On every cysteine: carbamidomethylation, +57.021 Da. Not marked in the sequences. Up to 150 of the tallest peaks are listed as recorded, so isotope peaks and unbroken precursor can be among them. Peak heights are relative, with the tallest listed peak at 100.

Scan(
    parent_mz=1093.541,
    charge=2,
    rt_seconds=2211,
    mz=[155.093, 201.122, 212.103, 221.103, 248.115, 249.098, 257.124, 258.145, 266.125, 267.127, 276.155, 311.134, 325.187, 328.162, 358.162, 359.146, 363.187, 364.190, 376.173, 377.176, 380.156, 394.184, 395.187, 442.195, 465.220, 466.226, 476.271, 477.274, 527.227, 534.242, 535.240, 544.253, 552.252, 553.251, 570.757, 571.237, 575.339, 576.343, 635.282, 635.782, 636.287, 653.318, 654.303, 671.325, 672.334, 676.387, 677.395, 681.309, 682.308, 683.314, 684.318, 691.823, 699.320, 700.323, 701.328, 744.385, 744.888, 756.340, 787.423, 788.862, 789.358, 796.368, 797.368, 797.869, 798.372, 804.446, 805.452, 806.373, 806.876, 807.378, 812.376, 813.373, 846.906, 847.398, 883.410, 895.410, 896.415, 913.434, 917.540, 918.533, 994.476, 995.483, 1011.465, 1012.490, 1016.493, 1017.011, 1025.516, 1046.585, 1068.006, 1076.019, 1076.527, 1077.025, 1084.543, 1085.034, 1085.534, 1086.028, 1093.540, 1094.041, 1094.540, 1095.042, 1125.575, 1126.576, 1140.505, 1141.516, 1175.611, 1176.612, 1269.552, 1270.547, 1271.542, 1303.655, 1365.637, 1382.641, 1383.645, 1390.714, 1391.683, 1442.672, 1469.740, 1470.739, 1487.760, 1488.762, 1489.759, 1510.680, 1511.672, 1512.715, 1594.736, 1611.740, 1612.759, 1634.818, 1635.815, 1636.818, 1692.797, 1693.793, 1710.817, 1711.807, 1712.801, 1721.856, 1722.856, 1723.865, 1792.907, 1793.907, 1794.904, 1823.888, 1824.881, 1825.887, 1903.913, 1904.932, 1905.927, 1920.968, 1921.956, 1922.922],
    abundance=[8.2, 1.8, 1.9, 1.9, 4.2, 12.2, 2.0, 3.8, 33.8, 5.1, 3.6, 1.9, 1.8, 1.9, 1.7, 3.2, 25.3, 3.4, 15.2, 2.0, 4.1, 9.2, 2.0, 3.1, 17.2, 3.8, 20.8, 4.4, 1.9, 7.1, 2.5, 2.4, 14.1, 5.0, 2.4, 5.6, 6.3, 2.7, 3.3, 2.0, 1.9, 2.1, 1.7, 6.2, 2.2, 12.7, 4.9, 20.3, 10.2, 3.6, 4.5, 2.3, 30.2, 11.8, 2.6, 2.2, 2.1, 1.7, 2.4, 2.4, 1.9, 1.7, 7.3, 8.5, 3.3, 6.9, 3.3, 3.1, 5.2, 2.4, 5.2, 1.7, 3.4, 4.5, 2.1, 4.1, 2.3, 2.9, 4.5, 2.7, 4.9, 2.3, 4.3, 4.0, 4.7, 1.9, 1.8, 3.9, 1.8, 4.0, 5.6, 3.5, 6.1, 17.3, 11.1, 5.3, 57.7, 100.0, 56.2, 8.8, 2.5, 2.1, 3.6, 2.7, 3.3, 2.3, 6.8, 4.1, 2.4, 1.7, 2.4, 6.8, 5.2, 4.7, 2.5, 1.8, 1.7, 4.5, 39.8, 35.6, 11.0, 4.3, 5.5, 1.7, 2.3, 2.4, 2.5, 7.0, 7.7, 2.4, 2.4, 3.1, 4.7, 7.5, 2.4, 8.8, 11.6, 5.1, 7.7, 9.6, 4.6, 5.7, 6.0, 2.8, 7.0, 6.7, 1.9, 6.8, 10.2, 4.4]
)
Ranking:
* HQQASFPSQEELQTVISEK: 99%
Modifications: none; Calculated mass: 2185.0651 Da; Explained intensity: 90%; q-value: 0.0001; Precursor neutral mass: 2185.067 Da; Order not fixed by the main ion series: H1-Q2, E18-K19
Peak annotations:
y2: 276.155
y3: 363.187
y4: 476.271
y5: 575.339
y6: 676.387
y7: 804.446
y8: 917.540
y9: 1046.585
y10: 1175.611
y11: 1303.655
y12: 1390.714
y13: 1487.760
y13++: 744.385
y14: 1634.818
y15: 1721.856
y16: 1792.907
y17: 1920.968
b2: 266.125
b3: 394.184
b4: 465.220
b5: 552.252
b6: 699.320
b7: 796.368
b8: 883.410
b9: 1011.465
b10: 1140.505
b10++: 570.757
b11: 1269.552
b11++: 635.282
b12: 1382.641
b12++: 691.823
b13: 1510.680
b14: 1611.740
b14++: 806.373
b15: 1710.817
b16: 1823.888
y2-H2O: 258.145
y7-NH3: 787.423
y13-H2O: 1469.740
y13-NH3: 1470.739
y17-NH3: 1903.913
y18-NH3++: 1016.493
b2-H2O: 248.115
b2-NH3: 249.098
b3-H2O: 376.173
b5-H2O: 534.242
b6-H2O: 681.309
b14-H2O++: 797.368
b14-NH3++: 797.869
b15-H2O: 1692.797
b15-NH3: 1693.793
b15-H2O++: 846.906
b15-NH3++: 847.398
a6: 671.325
parent-H2O++: 1084.543
parent-NH3++: 1085.034
parent++: 1093.540
int TV: 201.122
int QQ: 257.124
int QQA: 328.162
int PSQE: 442.195
int PSQEE: 571.237
int PSQEEL: 684.318
b2 isotope: 267.127
y3 isotope: 364.190
b3-H2O isotope: 377.176
b3 isotope: 395.187
b4 isotope: 466.226
y4 isotope: 477.274
b5-H2O isotope: 535.240
b5 isotope: 553.251
y5 isotope: 576.343
b11++ isotope: 635.782
b11++ 2nd isotope: 636.287
y6 isotope: 677.395
b6-H2O isotope: 682.308
b6-H2O 2nd isotope: 683.314
b6 isotope: 700.323
b6 2nd isotope: 701.328
y13++ isotope: 744.888
b14-NH3++ isotope: 798.372
y7 isotope: 805.452
b14++ isotope: 806.876
b14++ 2nd isotope: 807.378
parent-NH3++ isotope: 1085.534
parent-NH3++ 2nd isotope: 1086.028
parent++ isotope: 1094.041
parent++ 2nd isotope: 1094.540
parent++ 3rd isotope: 1095.042
b10 isotope: 1141.516
y10 isotope: 1176.612
b11 isotope: 1270.547
b11 2nd isotope: 1271.542
b12 isotope: 1383.645
y13 isotope: 1488.762
y13 2nd isotope: 1489.759
b13 isotope: 1511.672
y14 isotope: 1635.815
y14 2nd isotope: 1636.818
b15 isotope: 1711.807
b15 2nd isotope: 1712.801
y15 isotope: 1722.856
y15 2nd isotope: 1723.865
y16 isotope: 1793.907
y16 2nd isotope: 1794.904
b16 isotope: 1824.881
b16 2nd isotope: 1825.887
y17-NH3 isotope: 1904.932
y17-NH3 2nd isotope: 1905.927
y17 isotope: 1921.956

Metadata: Derived from Mus musculus. The sample: strain: B16F10; material: cells; genotype: stable expression of TurboID-MFN2; extract: streptavidin pull-down of biotinylated proteins. The digesting enzyme was trypsin. The spectra come from Q Exactive, and fragmentation was by HCD.